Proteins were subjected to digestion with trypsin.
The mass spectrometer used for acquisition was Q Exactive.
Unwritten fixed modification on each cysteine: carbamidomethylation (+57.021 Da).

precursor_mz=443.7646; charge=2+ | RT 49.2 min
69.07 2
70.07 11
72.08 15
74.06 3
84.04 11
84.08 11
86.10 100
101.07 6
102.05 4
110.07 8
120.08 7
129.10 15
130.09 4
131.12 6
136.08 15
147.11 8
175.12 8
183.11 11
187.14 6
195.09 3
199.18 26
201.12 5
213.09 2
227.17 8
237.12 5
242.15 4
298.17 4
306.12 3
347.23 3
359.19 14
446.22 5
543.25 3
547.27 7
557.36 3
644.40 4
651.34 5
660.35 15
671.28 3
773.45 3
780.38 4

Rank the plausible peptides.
{"LIITSPDK": "99%"}

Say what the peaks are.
{"86.10": "immonium L/I", "199.18": "a2", "129.10": "y1-H2O", "660.35": "y6", "359.19": "y3", "70.07": "immonium P", "84.08": "immonium K-NH3", "147.11": "y1", "227.17": "b2", "547.27": "y5", "446.22": "y4", "130.09": "y1-NH3", "74.06": "immonium T", "213.09": "internal-PD"}

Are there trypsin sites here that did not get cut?
There are none.

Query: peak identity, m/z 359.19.
You are looking at y3 at m/z 359.19, which corresponds to the last 3 residues (PDK), charge 1+.

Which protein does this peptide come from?
G protein-coupled receptor kinase (MEDL_19273, A0A8S3R882), residues 367 to 374; number of other genes with the same peptide: 1.

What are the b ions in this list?
b2.